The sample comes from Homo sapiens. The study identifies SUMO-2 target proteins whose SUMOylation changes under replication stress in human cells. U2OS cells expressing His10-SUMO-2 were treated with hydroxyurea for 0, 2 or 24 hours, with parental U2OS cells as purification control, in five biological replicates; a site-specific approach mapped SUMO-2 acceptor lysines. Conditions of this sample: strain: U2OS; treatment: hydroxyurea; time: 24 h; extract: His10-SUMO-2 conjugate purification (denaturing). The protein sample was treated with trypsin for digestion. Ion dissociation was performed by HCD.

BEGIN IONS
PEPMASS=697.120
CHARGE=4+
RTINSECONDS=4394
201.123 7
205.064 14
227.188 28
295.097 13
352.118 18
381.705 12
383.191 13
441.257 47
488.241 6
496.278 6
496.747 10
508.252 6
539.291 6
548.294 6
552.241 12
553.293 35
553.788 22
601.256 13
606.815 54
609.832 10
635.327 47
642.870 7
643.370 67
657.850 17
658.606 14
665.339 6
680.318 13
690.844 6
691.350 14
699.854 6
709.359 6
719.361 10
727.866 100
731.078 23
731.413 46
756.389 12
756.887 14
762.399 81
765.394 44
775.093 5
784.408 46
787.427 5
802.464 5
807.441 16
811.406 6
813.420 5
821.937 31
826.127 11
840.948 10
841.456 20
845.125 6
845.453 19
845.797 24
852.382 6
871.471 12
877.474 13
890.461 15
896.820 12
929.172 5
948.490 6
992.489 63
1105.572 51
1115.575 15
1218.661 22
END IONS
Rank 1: [Carbamyl]-GALRPGNGPEILLGQGPPQQPPQQHR - fairly confident
Mods: carbamylation on the N-terminus
Formula: C120H193N41O36
Intensity explained: 53%
Species: Homo sapiens
Precursor neutral mass: 2784.451 Da
Order taken from the database: G1-R4, P5-E10, G14-Q15, P18-Q19, P22-R26
Annotation: y13 2+ 727.866 | y6 762.399 | b10 992.489 | y10 2+ 606.815 | b11 1105.572 | y11 2+ 635.327 | b4 441.257 | y14 2+ 784.408 | b11 2+ 553.293 | b12 1218.661 | y15 2+ isotope 841.456 | y9 1115.575 | y7 890.461 | int. PGNGPE 552.241 | y6 2+ 381.705 | b12 2+ 609.832 | y15 2+ 840.948 | b10 2+ 496.747 | y13-NH3 2+ 719.361 | y5 665.339 | b10-NH3 2+ 488.241 | y12-NH3 2+ 690.844 | b16 2+ 787.427